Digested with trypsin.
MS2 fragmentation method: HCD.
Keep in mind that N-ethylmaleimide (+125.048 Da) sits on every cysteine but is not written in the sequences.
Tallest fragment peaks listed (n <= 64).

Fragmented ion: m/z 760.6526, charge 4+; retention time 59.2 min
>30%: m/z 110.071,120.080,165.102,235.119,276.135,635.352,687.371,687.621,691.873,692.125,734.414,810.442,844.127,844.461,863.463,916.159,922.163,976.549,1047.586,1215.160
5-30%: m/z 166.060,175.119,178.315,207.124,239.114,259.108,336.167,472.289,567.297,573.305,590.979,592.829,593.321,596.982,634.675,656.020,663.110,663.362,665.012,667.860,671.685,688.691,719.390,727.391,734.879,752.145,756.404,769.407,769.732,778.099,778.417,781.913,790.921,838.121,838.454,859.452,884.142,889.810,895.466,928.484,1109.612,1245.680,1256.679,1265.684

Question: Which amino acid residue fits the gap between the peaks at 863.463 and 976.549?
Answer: A difference of 113.086 is observed; it matches leucine or isoleucine (L/I), residue mass 113.084.

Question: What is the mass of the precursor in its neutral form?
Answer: That works out to 3038.581 Da: (m/z − 1.00728) × 4.

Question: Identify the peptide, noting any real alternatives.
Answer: FQPHTPNPATRPQNVGIHAIEVYSPLR - 0.99

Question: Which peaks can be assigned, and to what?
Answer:
  235.119 internal PH
  1215.160 y22(2+)
  810.442 y22(3+)
  692.125 y25(4+) isotope
  863.463 y7
  844.461 y23(3+) isotope
  976.549 y8
  922.163 y25(3+)
  691.873 y25(4+)
  1047.586 y9
  120.080 immonium F
  276.135 b2
  110.071 immonium H
  635.352 y5
  844.127 y23(3+)
  1265.684 y23(2+)
  336.167 internal PHT
  1109.612 y20(2+)
  665.012 b18(3+)
  756.404 p-NH3(4+)
  592.829 y10(2+)
  928.484 b17(2+)
  688.691 b19(3+)
  472.289 y4
  1256.679 y23-H2O(2+)
  259.108 b2-NH3
  769.407 b21(3+)
  239.114 internal HT
  175.119 y1
  207.124 internal PH-CO
  889.810 y24(3+)